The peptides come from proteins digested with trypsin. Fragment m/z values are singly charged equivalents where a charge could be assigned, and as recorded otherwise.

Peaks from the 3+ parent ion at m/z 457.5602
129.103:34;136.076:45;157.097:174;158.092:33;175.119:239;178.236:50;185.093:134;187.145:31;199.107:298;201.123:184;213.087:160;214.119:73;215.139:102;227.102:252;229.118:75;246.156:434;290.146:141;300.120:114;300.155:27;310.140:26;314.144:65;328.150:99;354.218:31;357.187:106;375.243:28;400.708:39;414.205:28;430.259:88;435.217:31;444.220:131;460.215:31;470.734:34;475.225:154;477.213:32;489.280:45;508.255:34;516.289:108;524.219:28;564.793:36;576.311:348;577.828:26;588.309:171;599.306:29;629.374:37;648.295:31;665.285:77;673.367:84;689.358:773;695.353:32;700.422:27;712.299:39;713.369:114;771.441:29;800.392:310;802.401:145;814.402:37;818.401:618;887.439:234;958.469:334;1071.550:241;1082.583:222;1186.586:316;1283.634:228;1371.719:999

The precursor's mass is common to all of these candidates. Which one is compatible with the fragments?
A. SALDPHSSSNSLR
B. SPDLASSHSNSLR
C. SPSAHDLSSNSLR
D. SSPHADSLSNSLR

B

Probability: 99%
Ions assigned: y5+ = 576.31, y9+ = 958.47, y11+ = 1186.59, y7+ = 800.39, y10+ = 1071.55, y1+ = 175.12, y8+ = 887.44, y12+ = 1283.63, a2+ = 157.10, b2+ = 185.09, y8++ = 444.22, b3+ = 300.12, y6+ = 713.37, y6++ = 357.19, y4+ = 489.28, y7++ = 400.71, y9-H2O++ = 470.73, y1-NH3+ = 158.09, y6-H2O+ = 695.35, y8-H2O++ = 435.22, int DLA = 300.16